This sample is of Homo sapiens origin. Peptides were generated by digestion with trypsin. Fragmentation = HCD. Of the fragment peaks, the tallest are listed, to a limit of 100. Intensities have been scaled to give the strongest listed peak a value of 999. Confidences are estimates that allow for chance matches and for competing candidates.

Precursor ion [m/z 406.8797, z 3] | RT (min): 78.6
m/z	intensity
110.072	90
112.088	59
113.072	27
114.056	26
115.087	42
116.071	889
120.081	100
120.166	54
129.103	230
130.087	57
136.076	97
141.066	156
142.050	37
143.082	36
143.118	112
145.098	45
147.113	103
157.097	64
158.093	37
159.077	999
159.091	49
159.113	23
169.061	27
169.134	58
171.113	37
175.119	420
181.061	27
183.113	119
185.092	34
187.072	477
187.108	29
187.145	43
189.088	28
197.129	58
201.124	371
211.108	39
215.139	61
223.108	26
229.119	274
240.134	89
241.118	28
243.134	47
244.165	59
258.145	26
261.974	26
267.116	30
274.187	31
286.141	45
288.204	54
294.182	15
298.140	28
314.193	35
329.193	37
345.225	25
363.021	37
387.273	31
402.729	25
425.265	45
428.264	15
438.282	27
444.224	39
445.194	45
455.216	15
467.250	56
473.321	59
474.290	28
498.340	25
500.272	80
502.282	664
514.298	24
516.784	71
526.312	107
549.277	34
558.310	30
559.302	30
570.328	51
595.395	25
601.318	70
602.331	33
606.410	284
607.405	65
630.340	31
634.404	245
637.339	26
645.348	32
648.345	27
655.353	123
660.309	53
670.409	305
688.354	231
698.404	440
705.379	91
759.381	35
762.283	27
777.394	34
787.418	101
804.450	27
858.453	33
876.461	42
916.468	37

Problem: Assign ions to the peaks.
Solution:
imm(R-NH3)	112.09
y1-NH3+	158.09
a2+	159.08
imm(W)	159.09
b2-H2O+	169.06
y1+	175.12
b2+	187.07
a3+	258.15
b3+	286.14
y2-NH3+	314.19
y6++	402.73
y7++	467.25
y3-NH3+	500.27
y8++	516.78
y4-NH3+	601.32
y5-NH3+	688.35
y5+	705.38
y6-NH3+	787.42
y6+	804.45
y7-NH3+	916.47

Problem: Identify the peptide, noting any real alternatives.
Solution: DAVEVSTWRR 99%

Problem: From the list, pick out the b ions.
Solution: b2 and b3.

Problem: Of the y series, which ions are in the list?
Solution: y1, y5, y6, y7 and y8.

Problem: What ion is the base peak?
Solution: The signal at m/z 159.077 corresponds to a2+, namely the first 2 residues (DA), charge 1+, minus CO.